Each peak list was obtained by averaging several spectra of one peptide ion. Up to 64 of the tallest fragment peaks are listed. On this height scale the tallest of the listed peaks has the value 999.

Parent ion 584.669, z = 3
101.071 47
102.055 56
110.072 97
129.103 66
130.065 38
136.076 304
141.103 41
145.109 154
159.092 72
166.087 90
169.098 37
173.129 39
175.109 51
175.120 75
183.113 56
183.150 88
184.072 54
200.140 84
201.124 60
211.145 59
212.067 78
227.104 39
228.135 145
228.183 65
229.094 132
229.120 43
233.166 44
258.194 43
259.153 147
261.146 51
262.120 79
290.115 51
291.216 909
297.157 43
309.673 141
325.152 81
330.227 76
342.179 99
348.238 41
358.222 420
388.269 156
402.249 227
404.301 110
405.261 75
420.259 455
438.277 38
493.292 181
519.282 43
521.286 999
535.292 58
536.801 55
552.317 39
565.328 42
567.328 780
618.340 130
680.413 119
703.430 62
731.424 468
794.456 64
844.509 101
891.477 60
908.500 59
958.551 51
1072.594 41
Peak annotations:
ion	m/z
y1 +K[+144.1021]	291.216
y2 +E	420.259
y3 +F	567.328
y4 +L	680.413
y5 +N	794.456
y6 +N	908.500
b1 +[+144.1021]-N	259.153
b2 +V	358.222
b3 +Y	521.286
b4 +P	618.340
b5 +I	731.424
b6 +L	844.509
b7 +N	958.551
b8 +N	1072.594
y2-H2O	402.249
y6-NH3	891.477
a2	330.227
a3	493.292
a5	703.430
int(PI-CO)	183.150
int(LN-CO)	200.140
int(PI)	211.145
int(LN)	228.135
int(NN)	229.094
int(LNN)	342.179
int(PILN)	438.277
int(PILNN)	552.317
imm E	102.055
imm Y	136.076
cleaved tag	145.109
Best match: [+144.1021]-NVYPILNNLFEK[+144.1021], 0.99
Modified residues: an iTRAQ 4-plex tag on the N-terminus and an iTRAQ 4-plex tag on K12
Stretches of unproven order: none

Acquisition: The sample material stems from Plasmodium falciparum. Peptide fragmentation: HCD.